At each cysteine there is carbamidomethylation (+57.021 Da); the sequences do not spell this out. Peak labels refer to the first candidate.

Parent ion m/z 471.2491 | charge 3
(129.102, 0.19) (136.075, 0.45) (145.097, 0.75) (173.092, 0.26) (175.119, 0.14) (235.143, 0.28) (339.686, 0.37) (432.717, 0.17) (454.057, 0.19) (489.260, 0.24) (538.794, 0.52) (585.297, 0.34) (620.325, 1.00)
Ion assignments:
- 620.325: y10^2
- 145.097: a2
- 538.794: y9^2
- 136.075: imm. Y
- 339.686: y5^2
- 173.092: b2
- 489.260: y8^2
- 432.717: y7^2
- 175.119: y1
Call: TAYVLADFAERR (confidence 0.99)
Mass error: -0.1 ppm | Matched intensity: 80% | Backbone bonds with an ion: 6 of 11 | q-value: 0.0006 | Precursor neutral mass: 1410.725 Da

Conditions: Protein cleavage by trypsin. Measurements were performed with Orbitrap Astral as the instrument.